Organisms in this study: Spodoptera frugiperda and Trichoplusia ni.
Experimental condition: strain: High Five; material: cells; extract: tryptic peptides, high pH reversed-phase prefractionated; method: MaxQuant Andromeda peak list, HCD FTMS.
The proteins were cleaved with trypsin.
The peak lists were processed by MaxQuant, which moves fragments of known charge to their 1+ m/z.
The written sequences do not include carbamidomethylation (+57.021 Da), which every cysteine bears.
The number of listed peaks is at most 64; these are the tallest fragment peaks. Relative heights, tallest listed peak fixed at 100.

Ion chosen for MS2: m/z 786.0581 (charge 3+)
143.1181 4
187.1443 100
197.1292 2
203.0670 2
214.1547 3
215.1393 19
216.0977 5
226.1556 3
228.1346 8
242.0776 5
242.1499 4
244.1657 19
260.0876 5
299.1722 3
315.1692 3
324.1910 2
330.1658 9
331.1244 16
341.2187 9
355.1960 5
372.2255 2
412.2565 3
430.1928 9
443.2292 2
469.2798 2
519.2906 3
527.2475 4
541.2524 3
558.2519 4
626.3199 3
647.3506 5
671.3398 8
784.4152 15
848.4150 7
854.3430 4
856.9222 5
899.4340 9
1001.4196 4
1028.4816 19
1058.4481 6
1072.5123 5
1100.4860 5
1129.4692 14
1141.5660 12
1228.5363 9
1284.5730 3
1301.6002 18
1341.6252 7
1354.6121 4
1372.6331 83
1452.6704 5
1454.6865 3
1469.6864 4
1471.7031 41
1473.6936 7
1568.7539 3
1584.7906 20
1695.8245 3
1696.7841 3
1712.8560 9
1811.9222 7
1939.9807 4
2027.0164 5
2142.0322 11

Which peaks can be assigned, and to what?
244.17 [y2]; 372.23 [y3]; 519.29 [y4]; 647.35 [y5]; 784.42 [y6]; 899.43 [y7]; 1028.48 [y8]; 1141.57 [y9]; 1301.60 [y10]; 1372.63 [y11]; 1471.70 [y12]; 1584.79 [y13]; 1712.86 [y14]; 856.92 [y14++]; 1811.92 [y15]; 1939.98 [y17]; 2027.02 [y18]; 2142.03 [y19]; 215.14 [b2]; 330.17 [b3]; 226.16 [y2-H2O]; 355.20 [y3-NH3]; 1284.57 [y10-NH3]; 1354.61 [y11-H2O]; 1454.69 [y12-NH3]; 1695.82 [y14-NH3]; 848.42 [y14-NH3++]; 197.13 [b2-H2O]; 527.25 [b6-H2O]; 626.32 [b7-H2O]; 187.14 [a2]; 203.07 [internal-DS]; 214.15 [internal-QL-CO]; 216.10 [internal-SGA]; 228.13 [internal-VQ]; 242.08 [internal-DSG-H2O]; 242.15 [internal-QL]; 260.09 [internal-DSG]; 299.17 [internal-AVQ]; 315.17 [internal-SGAV]; 331.12 [internal-DSGA]; 341.22 [internal-VQL]; 412.26 [internal-AVQL]; 541.25 [internal-HQFQ]

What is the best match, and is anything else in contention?
TLDSGAVQLVACIEDHQFQPK
Confidence: very high
Alternative assignments: none in contention

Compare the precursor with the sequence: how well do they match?
m/z (calc) = 786.0582; error = -0.2 ppm.

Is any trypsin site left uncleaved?
Missed cleavages: none.

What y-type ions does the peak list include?
y2, y3, y4, y5, y6, y7, y8, y9, y10, y11, y12, y13, y14, y15, y17, y18 and y19.